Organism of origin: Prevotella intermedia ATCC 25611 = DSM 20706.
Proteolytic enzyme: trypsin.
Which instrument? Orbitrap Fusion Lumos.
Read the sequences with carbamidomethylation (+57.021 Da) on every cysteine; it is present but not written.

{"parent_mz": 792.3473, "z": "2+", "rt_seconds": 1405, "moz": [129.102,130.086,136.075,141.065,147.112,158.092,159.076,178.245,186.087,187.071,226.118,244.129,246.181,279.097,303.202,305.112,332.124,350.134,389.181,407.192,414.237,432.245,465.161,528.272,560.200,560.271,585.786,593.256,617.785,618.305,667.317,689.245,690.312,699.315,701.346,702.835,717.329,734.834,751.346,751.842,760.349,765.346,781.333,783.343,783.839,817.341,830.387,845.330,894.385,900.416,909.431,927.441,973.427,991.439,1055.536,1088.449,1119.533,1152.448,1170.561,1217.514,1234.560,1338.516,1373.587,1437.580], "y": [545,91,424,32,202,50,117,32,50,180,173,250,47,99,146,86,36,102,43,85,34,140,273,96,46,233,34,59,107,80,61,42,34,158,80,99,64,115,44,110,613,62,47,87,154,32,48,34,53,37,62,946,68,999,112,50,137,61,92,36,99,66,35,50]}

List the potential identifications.
N(deam)AYDKPEM(ox)GEEGVK - 0.99

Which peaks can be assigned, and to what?
* 129.102 = y1-H2O
* 130.086 = y1-NH3
* 136.075 = immonium Y
* 147.112 = y1
* 159.076 = a2
* 187.071 = b2
* 244.129 = internal-DK
* 246.181 = y2
* 279.097 = internal-YD
* 303.202 = y3
* 332.124 = b3-H2O
* 350.134 = b3
* 407.192 = internal-YDK
* 414.237 = y4-H2O
* 432.245 = y4
* 465.161 = b4
* 528.272 = y10-CH4SO(2+)
* 560.200 = internal-PEM(ox)GE
* 560.271 = y10(2+)
* 585.786 = y11-CH4SO(2+)
* 593.256 = b5
* 617.785 = y11(2+)
* 618.305 = y6
* 667.317 = y12-CH4SO(2+)
* 689.245 = internal-PEM(ox)GEE
* 690.312 = b6
* 699.315 = y12(2+)
* 701.346 = y7-CH4SO
* 702.835 = y13-CH4SO(2+)
* 734.834 = y13(2+)
* 760.349 = p-CH4SO(2+)
* 765.346 = y7
* 783.343 = p-H2O(2+)
* 783.839 = p-NH3(2+)
* 830.387 = y8-CH4SO
* 894.385 = y8
* 927.441 = y9-CH4SO
* 973.427 = y9-H2O
* 991.439 = y9
* 1055.536 = y10-CH4SO
* 1088.449 = b10-CH4SO
* 1119.533 = y10
* 1152.448 = b10
* 1170.561 = y11-CH4SO
* 1234.560 = y11
* 1338.516 = b12
* 1373.587 = b13-CH4SO
* 1437.580 = b13

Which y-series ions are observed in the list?
y1, y2, y3, y4, y6, y7, y8, y9, y10, y11, y12 and y13.